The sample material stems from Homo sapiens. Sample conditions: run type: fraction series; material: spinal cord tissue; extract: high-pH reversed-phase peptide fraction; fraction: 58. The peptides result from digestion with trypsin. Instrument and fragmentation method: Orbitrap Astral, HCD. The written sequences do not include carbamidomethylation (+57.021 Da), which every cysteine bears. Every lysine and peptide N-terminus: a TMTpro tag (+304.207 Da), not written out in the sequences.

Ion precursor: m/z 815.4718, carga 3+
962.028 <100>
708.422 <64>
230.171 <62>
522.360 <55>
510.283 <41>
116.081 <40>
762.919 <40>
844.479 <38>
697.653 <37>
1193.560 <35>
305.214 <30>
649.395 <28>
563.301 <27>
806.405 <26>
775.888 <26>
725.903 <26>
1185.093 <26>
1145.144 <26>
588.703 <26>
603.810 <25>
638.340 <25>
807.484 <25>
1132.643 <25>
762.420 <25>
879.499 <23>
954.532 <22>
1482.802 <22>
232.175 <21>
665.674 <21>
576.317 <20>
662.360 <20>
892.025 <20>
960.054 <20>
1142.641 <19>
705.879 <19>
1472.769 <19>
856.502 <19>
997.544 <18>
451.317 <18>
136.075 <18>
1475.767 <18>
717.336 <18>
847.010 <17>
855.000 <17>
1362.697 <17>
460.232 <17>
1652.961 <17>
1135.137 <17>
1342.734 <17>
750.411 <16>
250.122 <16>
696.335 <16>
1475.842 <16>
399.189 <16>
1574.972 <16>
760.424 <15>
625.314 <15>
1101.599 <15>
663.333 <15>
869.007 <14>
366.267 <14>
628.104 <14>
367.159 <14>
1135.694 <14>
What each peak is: b12^2+ at 962.03, y4 at 708.42, y2 at 522.36, b8^2+ at 762.92, whole tag at 305.21, b2 at 563.30, y5 at 807.48, b3 at 662.36, y11^2+ at 892.03, y10^2+ at 856.50, b13^2+ at 997.54, y1 at 451.32, b10^2+ at 869.01
Best candidate: EEVATKEELVADAK
Probability correct: 99%
Monoisotopic mass: 2443.3992 Da; Explained intensity: 29%; Cleavages seen: 8 of 13; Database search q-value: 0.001; Source protein: Neurofilament medium polypeptide (NEFM, P07197); Observed mass: 2443.394 Da; Specificity: one end was not made by the enzyme; Residues whose order the peaks leave open: E1-E2, T5-E8, A11-D12